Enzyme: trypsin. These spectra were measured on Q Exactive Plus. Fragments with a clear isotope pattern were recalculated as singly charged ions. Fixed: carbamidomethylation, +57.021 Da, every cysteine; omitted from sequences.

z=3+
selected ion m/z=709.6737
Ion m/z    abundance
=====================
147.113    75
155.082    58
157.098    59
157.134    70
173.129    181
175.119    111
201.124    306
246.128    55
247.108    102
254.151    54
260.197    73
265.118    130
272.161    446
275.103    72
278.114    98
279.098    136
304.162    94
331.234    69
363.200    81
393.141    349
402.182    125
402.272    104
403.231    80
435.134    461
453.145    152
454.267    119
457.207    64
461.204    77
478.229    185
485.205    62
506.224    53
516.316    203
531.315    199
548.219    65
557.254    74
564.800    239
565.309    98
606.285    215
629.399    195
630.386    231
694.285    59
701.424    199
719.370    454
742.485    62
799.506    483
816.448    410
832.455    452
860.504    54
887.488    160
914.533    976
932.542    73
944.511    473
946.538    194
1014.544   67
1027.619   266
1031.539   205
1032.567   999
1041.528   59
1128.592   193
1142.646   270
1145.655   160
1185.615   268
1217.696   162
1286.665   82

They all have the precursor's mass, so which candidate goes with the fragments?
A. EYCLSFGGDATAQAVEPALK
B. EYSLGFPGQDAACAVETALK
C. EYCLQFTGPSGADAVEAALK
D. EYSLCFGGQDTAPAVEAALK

Which one? C, EYCLQFTGPSGADAVEAALK.

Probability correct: 99%
Annotated peaks:
147.113  y_1
260.197  y_2
331.234  y_3
402.272  y_4
531.315  y_5
630.386  y_6
701.424  y_7
816.448  y_8
887.488  y_9
944.511  y_10
1031.539  y_11
1128.592  y_12
564.800  y_12^2
1185.615  y_13
1286.665  y_14
453.145  b_3
694.285  b_5
275.103  b_2-H2O
435.134  b_3-H2O
548.219  b_4-H2O
265.118  a_2
402.182  internal CLQ